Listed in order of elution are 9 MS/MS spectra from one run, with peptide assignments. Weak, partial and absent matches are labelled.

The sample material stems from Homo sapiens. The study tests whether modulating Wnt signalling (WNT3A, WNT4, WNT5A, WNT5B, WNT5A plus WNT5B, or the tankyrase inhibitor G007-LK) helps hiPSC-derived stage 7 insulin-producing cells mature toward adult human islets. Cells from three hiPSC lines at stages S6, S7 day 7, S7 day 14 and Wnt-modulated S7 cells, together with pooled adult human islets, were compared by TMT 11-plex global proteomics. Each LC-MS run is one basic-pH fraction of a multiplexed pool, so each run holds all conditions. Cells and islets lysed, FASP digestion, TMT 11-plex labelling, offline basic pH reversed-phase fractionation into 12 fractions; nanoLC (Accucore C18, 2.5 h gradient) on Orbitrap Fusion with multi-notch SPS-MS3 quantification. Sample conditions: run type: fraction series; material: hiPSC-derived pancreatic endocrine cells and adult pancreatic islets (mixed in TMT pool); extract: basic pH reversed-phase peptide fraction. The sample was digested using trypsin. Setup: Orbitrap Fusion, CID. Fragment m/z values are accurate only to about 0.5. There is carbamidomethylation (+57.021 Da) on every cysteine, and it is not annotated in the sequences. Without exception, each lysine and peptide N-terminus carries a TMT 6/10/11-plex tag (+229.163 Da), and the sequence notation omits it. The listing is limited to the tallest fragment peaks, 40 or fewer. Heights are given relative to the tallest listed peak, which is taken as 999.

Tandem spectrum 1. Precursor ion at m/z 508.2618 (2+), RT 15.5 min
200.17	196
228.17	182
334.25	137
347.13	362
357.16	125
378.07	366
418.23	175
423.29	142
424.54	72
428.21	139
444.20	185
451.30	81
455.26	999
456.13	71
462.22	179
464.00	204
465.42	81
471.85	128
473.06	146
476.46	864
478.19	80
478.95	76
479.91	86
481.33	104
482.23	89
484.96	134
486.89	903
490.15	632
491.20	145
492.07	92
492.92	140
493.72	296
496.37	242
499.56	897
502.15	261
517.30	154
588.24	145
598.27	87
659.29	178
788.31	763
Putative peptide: no peptide assigned

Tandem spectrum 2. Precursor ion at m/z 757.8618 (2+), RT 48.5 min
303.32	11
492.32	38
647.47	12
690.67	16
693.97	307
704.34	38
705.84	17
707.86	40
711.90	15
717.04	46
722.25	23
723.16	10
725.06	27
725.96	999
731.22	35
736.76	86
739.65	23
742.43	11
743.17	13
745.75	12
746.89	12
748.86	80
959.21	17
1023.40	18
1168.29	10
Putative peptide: FDM[+15.9949]LM[+15.9949]SPEGAR
Chance of being right: 60%
Lower-ranked matches: none found
Peaks accounted for: precursor-H2O^2 at 748.86; b2 at 492.32; y3 at 303.32

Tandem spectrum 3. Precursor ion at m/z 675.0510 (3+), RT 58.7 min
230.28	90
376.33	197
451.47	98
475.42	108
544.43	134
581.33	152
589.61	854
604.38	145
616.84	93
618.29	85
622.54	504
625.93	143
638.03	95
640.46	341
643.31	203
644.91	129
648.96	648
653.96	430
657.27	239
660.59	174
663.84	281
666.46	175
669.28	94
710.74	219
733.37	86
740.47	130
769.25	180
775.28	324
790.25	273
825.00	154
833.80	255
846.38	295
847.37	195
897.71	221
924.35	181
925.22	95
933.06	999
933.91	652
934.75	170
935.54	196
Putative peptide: QEMSKDLEEVK
Chance of being right: 95%
Lower-ranked matches: none found
Mods: only the fixed ones
Formula: C79[13C]12H154N17[15N]3O28S
Precursor mass error: +1.8 ppm
Intensity explained: 30%
Protein: Apolipoprotein A-I (APOA1, P02647)
Location: 108-118
Order taken from the database: S4-D6
Peaks accounted for: b6^2 at 589.61; b9^2 at 775.28; y5 at 846.38; y10^2 at 833.80; b8^2 at 710.74; y1 at 376.33; y5 isotope at 847.37; y9^2 at 769.25; y3 at 604.38; y2 at 475.42; precursor-H2O^3 at 669.28; y4 at 733.37; b3 at 618.29

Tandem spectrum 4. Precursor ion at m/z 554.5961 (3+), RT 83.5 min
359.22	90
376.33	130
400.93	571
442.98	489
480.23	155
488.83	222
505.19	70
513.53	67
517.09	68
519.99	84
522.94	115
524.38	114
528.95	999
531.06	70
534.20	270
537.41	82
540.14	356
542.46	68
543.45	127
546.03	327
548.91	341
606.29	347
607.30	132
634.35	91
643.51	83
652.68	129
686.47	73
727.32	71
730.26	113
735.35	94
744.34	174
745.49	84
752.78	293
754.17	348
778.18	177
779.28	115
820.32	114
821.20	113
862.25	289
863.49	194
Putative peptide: not identified

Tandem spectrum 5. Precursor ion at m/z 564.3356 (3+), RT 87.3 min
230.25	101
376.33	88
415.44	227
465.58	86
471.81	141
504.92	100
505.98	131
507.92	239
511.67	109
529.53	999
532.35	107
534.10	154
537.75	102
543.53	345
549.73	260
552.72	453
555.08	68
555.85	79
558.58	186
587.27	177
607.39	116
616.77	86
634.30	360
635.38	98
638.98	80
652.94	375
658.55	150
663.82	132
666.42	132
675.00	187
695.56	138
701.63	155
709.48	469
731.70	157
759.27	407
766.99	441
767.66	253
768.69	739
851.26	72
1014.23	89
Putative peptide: IKELDSCLVR
Chance of being right: 99%
Lower-ranked matches: none found
Mods: only the fixed ones
Formula: C68[13C]8H133N17[15N]2O21S
Precursor mass error: -0.2 ppm
Intensity explained: 39%
Protein: Golgin subfamily A member 4 (GOLGA4, Q13439)
Location: 1856-1865
Order taken from the database: K2-E3, S6-C7
Peaks accounted for: b5^2 at 529.53; b8^2 at 709.48; b9^2 at 759.27; b7^2 at 652.94; y5 at 634.30; b3^2 at 415.44; y9^2 at 675.00; precursor-H2O^3 at 558.58; b4^2 at 471.81; y5 isotope at 635.38

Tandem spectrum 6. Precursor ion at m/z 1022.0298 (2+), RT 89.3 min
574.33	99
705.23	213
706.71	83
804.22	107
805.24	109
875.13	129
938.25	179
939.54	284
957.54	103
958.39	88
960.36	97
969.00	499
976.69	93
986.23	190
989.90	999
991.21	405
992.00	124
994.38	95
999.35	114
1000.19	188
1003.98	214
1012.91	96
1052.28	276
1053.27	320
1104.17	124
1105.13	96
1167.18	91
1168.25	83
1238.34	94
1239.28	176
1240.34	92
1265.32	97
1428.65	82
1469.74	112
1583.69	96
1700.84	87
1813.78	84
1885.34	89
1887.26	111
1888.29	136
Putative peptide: LCAMVADNPSYNTK as its M+1 isotope
Chance of being right: 75%
Lower-ranked matches: none found
Peaks accounted for: y7 at 1052.28; b4 at 705.23; y6 at 938.25; b6 at 875.13; b8 at 1104.17; b5 at 804.22; b8 isotope at 1105.13; y9 at 1238.34; y8 at 1167.18; y8 isotope at 1168.25

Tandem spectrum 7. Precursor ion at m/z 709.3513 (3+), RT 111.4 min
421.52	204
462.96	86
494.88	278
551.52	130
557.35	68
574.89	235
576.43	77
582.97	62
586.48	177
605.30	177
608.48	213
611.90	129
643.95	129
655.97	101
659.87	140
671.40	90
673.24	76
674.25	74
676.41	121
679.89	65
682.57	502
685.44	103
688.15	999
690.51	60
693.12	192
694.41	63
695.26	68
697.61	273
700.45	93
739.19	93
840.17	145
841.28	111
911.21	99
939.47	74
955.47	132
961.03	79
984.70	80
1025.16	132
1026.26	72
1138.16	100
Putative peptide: VEFVHM[+15.9949]LNATMCATTR
Chance of being right: 99%
Lower-ranked matches: none found
Mods: oxidation on M6
Formula: C87[13C]4H149N24[15N]O27S3
Precursor mass error: -0.0 ppm
Intensity explained: 26%
Protein: Serine--tRNA ligase, cytoplasmic (SARS1, P49591)
Location: 420-435
Order taken from the database: V1-F3, V4-M6, M11-R16
Peaks accounted for: b6^2 at 494.88; b8^2 at 608.48; b3 at 605.30; y7 at 840.17; y9 at 1025.16; b9^2 at 643.95; b10-H2O^2 at 685.44; y10 at 1138.16; y8 at 911.21; y6 at 739.19; y9 isotope at 1026.26; b10^2 at 694.41

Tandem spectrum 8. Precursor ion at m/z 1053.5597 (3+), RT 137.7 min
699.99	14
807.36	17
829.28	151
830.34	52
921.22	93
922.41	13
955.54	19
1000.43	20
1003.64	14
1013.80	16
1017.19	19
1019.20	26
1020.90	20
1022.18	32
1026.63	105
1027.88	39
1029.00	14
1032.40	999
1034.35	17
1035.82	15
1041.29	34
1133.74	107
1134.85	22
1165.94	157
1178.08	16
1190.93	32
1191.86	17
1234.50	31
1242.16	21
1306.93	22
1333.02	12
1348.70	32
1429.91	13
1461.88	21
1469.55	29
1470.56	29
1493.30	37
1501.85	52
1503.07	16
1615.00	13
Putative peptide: AVM[+15.9949]EQSGAWVQLSQKPDGINLQER
Chance of being right: 90%
Lower-ranked matches: none found
Mods: oxidation on M3
Formula: C131[13C]8H226N36[15N]2O43S
Precursor mass error: -0.7 ppm
Intensity explained: 17%
Protein: RNA-binding protein Nova-1 (NOVA1, P51513)
Location: 196-219
Order taken from the database: A1-A8, W9-K15, P16-D17, G18-R24
Peaks accounted for: b17^2 at 1165.94; y7 at 829.28; y7 isotope at 830.34; y9 at 1041.29; b8 at 1019.20

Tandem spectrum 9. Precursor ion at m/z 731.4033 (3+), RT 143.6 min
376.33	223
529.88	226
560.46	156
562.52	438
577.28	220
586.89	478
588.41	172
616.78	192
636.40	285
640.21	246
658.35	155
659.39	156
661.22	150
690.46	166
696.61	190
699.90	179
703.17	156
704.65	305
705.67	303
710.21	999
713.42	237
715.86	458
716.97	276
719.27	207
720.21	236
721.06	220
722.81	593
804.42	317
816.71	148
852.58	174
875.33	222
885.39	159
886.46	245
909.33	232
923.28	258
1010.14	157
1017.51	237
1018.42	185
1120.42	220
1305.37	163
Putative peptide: no confident match